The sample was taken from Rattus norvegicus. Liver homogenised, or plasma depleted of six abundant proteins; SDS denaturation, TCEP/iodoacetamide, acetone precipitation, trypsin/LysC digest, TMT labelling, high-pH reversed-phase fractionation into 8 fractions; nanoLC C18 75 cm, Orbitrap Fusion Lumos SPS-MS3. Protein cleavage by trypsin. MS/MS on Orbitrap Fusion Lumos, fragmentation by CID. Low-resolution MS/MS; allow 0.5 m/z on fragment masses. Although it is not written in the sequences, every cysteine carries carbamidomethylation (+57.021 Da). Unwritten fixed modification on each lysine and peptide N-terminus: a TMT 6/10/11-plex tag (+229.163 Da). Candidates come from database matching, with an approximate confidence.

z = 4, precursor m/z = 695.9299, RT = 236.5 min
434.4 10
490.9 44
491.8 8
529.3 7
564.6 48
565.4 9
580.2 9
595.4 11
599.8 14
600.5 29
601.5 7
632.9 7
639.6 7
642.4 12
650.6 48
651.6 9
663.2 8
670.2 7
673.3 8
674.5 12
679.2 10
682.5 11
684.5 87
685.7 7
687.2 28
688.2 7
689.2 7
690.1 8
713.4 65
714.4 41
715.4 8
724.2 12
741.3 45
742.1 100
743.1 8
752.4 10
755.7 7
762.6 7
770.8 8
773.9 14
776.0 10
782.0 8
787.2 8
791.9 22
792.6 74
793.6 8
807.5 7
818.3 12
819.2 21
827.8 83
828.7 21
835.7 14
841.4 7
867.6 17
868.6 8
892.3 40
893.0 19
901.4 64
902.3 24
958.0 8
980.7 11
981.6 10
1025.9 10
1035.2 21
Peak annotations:
y11 2+	741.3
y12 2+	791.9
y13 2+	827.8
y14 2+	901.4
b4	642.4
b5	713.4
b7	867.6
b8	980.7
b11 2+	650.6
b13 2+	755.7
b12-H2O 2+ or y17 3+	690.1
b7 13C	868.6
Match: VVTIAPGLFATPLLTTLPDKVR
Conf.: 0.90
Mods: only the fixed ones
Calculated monoisotopic mass: 2779.6981 Da
Precursor error: -2.7 ppm
Share of listed intensity explained: 29%
Protein: 3-hydroxyacyl-CoA dehydrogenase type-2 (Hsd17b10, O70351)
Protein positions: 193-214
Neutral mass: 2779.690 Da